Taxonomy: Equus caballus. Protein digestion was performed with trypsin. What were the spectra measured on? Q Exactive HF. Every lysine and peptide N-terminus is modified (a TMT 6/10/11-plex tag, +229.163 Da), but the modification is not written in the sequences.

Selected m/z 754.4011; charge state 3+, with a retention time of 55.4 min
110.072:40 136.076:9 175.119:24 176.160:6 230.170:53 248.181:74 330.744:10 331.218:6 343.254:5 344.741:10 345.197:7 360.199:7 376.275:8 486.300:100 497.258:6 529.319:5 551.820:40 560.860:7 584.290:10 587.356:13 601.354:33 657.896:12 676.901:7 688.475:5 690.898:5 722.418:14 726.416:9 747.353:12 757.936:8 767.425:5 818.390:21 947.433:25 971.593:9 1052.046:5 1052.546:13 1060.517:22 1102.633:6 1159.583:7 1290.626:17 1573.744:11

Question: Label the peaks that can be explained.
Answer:
imm H: 110.072
imm Y: 136.076
y1: 175.119
tag ion: 230.170
b1: 331.218
b2++: 344.741
y3: 360.199
b5++: 486.300
y4: 497.258
b6++: 551.820
y5: 584.290
b7++: 601.354
b8++: 657.896
b2: 688.475
b9++: 722.418
y6: 747.353
b10++: 757.936
y7: 818.390
y8: 947.433
b5: 971.593
y9: 1060.517
b6: 1102.633
y10: 1159.583
y11: 1290.626
y14: 1573.744

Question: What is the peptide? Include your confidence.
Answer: TKPADMVIEAYSHGQR
How sure: confident

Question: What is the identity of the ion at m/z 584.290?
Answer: The ion observed at m/z 584.290 is y5. It represents the last 5 residues (SHGQR), charge 1+.

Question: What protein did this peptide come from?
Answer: Pyridoxal phosphate homeostasis protein (PLPBP, A0A3Q2HLY4), residues 39 to 54.

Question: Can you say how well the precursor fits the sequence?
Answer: The expected m/z is 754.4086, making the error -9.9 ppm.